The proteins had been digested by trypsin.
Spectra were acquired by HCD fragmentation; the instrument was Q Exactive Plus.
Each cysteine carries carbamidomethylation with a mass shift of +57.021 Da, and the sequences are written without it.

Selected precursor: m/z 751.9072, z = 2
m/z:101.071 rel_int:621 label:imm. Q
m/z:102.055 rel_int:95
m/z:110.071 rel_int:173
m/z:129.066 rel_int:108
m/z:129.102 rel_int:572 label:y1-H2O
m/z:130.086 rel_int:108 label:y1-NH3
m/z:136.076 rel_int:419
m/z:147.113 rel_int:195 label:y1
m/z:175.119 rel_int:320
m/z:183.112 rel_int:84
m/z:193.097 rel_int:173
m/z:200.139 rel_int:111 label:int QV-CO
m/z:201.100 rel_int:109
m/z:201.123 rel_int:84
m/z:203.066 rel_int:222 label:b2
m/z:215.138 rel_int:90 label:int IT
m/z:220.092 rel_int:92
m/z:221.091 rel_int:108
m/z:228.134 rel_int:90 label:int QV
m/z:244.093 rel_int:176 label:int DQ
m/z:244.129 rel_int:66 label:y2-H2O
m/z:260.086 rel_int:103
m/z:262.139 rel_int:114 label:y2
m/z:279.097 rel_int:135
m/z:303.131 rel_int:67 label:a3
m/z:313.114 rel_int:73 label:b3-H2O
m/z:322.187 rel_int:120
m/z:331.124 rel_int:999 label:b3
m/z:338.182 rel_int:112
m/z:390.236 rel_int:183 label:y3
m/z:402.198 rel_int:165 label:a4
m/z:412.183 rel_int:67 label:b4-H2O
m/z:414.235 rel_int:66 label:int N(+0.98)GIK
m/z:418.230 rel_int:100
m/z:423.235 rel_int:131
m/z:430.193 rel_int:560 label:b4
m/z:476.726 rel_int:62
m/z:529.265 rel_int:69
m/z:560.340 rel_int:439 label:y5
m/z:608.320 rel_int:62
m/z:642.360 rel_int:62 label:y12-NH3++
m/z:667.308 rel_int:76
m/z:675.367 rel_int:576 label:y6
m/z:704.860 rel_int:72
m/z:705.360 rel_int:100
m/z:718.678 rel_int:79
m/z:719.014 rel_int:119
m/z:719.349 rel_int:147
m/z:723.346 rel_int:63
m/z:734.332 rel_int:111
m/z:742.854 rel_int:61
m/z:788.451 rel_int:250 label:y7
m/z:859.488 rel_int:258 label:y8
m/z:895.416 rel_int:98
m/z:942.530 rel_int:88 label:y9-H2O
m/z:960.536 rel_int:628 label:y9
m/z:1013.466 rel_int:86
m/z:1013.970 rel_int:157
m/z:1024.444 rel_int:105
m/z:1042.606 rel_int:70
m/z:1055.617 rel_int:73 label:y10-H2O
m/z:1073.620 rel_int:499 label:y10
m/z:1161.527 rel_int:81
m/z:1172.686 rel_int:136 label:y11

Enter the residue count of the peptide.
Residue count: 14.

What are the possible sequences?
SDQVITAIN(+0.98)GIKDK - high